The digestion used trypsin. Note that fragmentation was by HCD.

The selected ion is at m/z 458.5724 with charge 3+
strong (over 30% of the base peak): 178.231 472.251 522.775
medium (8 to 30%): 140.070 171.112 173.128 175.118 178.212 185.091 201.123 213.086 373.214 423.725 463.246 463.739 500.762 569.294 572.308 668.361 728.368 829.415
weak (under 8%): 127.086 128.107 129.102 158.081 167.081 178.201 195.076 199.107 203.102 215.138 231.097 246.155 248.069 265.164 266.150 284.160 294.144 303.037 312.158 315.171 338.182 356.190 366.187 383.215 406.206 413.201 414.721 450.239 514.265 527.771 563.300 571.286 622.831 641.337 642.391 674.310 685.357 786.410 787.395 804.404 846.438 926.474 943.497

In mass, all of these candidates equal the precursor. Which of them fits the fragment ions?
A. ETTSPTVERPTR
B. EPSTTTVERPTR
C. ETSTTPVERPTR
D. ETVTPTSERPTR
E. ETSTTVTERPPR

Select D (ETVTPTSERPTR). Ion types: b and y; matched: 6 for A, 4 for B, 6 for C, 10 for D and 4 for E.

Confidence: very high, 99%
Explained peaks:
  171.112 int(TP-28)
  173.128 int(TV-28)
  175.118 y1
  199.107 int(TP)
  201.123 int(TV)
  203.102 a2
  213.086 b2-18
  231.097 b2
  265.164 y4(2+)
  312.158 b3-18
  356.190 y3-17
  413.201 b4-18
  414.721 y7-18(2+)
  423.725 y7(2+)
  463.246 y8-18(2+)
  463.739 y8-17(2+)
  472.251 y8(2+)
  514.265 y9-17(2+)
  522.775 y9(2+)
  563.300 y10-18(2+)
  571.286 int(PTSER)
  572.308 y10(2+)
  622.831 y11(2+)
  641.337 y5-17
  728.368 y6-17
  829.415 y7-17
  846.438 y7
  926.474 y8-17
  943.497 y8